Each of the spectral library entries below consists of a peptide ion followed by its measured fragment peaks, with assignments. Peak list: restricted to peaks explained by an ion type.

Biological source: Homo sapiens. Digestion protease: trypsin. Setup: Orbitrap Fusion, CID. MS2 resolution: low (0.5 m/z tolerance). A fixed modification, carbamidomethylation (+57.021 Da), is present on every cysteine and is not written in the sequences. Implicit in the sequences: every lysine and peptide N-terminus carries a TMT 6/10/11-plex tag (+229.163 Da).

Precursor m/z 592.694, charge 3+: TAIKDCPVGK
331.3(60) <b1>
376.3(77) <y1>
433.4(227) <y2>
494.3(1000) <b5++>
532.4(68) <y3>
629.4(253) <y4>
789.3(393) <y5>
Certainty: confident, 99%

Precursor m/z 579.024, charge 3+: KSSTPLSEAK
376.3(197) <y1>
377.2(47) <y1 iso1>
381.5(202) <b3++>
431.8(421) <b4++>
437.4(113) <y6++>
447.4(394) <y2>
448.4(62) <y2 iso1>
537.1(553) <b6++>
573.0(1000) <precursor-H2O+++>
587.4(118) <b1>
588.3(37) <b1 iso1>
635.9(111) <b8-H2O++>
645.0(318) <b8++>
663.4(439) <y4>
664.4(55) <y4 iso1>
680.6(222) <b9++>
761.4(30) <b3>
862.3(123) <b4>
863.4(46) <b4 iso1>
873.6(368) <y6>
974.5(32) <y7>
Certainty: confident, 99%

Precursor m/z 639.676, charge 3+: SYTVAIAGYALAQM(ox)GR
361.1(176) <y3-H2O>
379.2(104) <y3>
496.8(344) <b8++>
507.2(324) <y4>
508.3(46) <y4 iso1>
578.4(898) <b9++ or y5>
581.3(55) <b3>
614.0(1000) <b10++>
670.4(426) <b11++>
691.2(333) <y6>
692.4(152) <y6 iso1>
706.0(508) <b12++>
751.3(120) <b5>
843.5(270) <b14++>
982.5(116) <y9>
Certainty: confident, 99%

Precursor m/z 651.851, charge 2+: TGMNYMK
303.3(33) <a1>
331.3(55) <b1>
376.4(169) <y1>
377.3(30) <y1 iso1>
388.2(36) <b2>
491.3(63) <a3>
501.2(44) <b3-H2O>
507.3(123) <y2>
519.3(73) <b3>
643.2(1000) <precursor-H2O++>
670.3(70) <y3>
784.4(159) <y4>
796.3(111) <b5>
972.3(180) <y6>
Certainty: confident, 99%